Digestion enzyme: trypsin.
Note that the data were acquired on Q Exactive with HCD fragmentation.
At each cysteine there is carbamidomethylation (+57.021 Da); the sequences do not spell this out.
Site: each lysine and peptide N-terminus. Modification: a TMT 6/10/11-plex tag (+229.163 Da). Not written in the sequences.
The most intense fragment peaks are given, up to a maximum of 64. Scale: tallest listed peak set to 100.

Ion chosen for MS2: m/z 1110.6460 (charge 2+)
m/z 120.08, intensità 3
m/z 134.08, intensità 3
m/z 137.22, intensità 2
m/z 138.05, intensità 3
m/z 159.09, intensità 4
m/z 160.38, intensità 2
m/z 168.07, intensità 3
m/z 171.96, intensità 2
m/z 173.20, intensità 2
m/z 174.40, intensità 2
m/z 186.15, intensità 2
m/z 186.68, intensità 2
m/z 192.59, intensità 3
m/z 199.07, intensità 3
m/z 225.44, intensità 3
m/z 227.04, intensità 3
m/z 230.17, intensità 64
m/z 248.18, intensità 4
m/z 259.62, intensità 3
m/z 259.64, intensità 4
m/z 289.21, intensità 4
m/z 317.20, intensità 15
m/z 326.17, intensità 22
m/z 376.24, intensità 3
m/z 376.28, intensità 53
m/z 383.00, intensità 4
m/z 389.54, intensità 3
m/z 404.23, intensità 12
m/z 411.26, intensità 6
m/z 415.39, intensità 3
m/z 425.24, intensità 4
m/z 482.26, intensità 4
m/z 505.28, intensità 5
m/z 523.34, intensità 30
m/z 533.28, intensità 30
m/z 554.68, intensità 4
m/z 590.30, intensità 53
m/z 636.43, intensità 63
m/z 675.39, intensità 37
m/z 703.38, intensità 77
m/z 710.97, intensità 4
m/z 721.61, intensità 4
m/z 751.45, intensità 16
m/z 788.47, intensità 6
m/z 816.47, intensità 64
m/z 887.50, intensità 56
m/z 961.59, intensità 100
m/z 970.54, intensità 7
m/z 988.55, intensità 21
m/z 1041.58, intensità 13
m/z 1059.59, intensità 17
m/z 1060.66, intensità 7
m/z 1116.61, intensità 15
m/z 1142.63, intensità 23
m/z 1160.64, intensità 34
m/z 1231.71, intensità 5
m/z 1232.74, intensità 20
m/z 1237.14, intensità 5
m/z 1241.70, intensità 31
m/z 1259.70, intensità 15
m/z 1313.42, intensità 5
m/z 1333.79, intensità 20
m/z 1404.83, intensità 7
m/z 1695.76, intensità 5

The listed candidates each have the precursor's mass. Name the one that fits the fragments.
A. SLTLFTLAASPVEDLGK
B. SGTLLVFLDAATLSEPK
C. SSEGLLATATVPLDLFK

C = SSEGLLATATVPLDLFK. Matched b and y ions by option: 2 for A, 4 for B and 20 for C.

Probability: 99%
Fragment ions: F immonium 120.08 | tag ion 230.17 | a1 289.21 | b1 317.20 | internal PLD 326.17 | a2 376.24 | y1 376.28 | b2 404.23 | internal TVPL 411.26 | internal VPLD 425.24 | a3 505.28 | y2 523.34 | b3 533.28 | b4 590.30 | y3 636.43 | a5 675.39 | b5 703.38 | y4 751.45 | a6 788.47 | b6 816.47 | b7 887.50 | y6 961.59 | b8-H2O 970.54 | b8 988.55 | b9-H2O 1041.58 | b9 1059.59 | y7 1060.66 | b10-H2O 1142.63 | b10 1160.64 | a11 1231.71 | y9 1232.74 | b11-H2O 1241.70 | b11 1259.70 | y10 1333.79 | y11 1404.83